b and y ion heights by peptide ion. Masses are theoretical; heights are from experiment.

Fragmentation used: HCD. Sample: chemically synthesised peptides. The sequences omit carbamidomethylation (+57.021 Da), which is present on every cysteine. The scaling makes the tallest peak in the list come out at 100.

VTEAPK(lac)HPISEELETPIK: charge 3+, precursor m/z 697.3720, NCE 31
147.11 12 y1
201.12 26 b2
260.20 1 y2
294.17 1 y5++
330.17 10 b3
350.72 1 y6++
357.25 16 y3
401.20 15 b4
458.30 11 y4
587.34 3 y5
628.34 4 y11++
631.32 1 b11++
696.87 22 y12++
698.37 100 b6
700.42 2 y6
796.93 4 y13++
829.47 2 y7
835.43 1 b7
845.46 37 y14++
867.43 1 b15++
880.98 21 y15++
915.96 1 b16++
945.50 8 y16++
958.51 2 y8
996.02 5 y17++
1045.54 8 y9
1158.63 2 y10
1255.68 23 y11
1390.68 1 b12
1392.74 7 y12

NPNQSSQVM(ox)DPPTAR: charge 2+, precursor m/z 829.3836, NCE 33
175.12 6 y1
212.10 9 b2
246.16 2 y2
326.15 5 b3
347.20 1 y3
454.20 3 b4
541.24 3 b5
541.31 100 y5
656.34 3 y6
772.36 3 y14++
803.37 5 y7
855.40 1 b8
902.44 5 y8
1030.50 4 y9
1117.53 6 y10
1204.56 9 y11
1332.62 3 y12
1446.66 2 y13

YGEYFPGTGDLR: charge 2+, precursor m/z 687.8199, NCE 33
175.12 58 y1
221.09 18 b2
288.20 44 y2
350.13 34 b3
403.23 4 y3
513.20 6 b4
618.32 7 y6
715.37 100 y7
862.44 23 y8
1025.51 13 y9

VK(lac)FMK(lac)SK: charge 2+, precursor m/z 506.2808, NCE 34
147.11 16 y1
234.14 13 y2
300.19 26 b2
434.26 38 y3
447.26 6 b3
456.75 10 y6++
565.30 29 y4
578.30 1 b4
712.37 100 y5
912.49 32 y6